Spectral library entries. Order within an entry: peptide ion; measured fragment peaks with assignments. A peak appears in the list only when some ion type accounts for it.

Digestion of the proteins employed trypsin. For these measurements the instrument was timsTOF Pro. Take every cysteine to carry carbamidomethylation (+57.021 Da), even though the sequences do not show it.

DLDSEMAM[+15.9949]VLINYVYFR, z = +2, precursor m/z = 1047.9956
mz:322.185 ab:10.20 "y2"
mz:332.106 ab:6.08 "int(DSE)"
mz:344.141 ab:5.24 "b3"
mz:348.117 ab:3.20 "int(SEM)"
mz:413.162 ab:5.64 "b4-H2O"
mz:431.171 ab:4.16 "b4"
mz:485.247 ab:75.04 "y3"
mz:532.221 ab:6.74 "a5"
mz:542.205 ab:25.07 "b5-H2O"
mz:560.217 ab:32.37 "b5"
mz:584.316 ab:30.55 "y4"
mz:663.260 ab:7.41 "a6"
mz:673.245 ab:7.14 "b6-H2O"
mz:691.256 ab:31.78 "b6"
mz:744.283 ab:5.53 "b7-H2O"
mz:747.376 ab:31.19 "y5"
mz:762.290 ab:47.59 "b7"
mz:832.908 ab:3.20 "y13²⁺"
mz:845.325 ab:3.98 "b8-CH4SO"
mz:861.420 ab:100.00 "y6"
mz:891.317 ab:9.24 "b8-H2O"
mz:909.327 ab:42.85 "b8"
mz:974.503 ab:62.15 "y7"
mz:980.397 ab:3.49 "a9"
mz:990.379 ab:10.80 "b9-H2O"
mz:1008.393 ab:64.45 "b9"
mz:1087.585 ab:80.16 "y8"
mz:1103.471 ab:4.70 "b10-H2O"
mz:1121.476 ab:27.77 "b10"
mz:1186.656 ab:23.12 "y9"
mz:1234.560 ab:25.28 "b11"
mz:1333.692 ab:20.95 "y10"
mz:1404.725 ab:22.28 "y11"
mz:1535.761 ab:9.47 "y12"
mz:1610.729 ab:3.31 "b14"
mz:1751.841 ab:9.26 "y14"
Confidence: 99%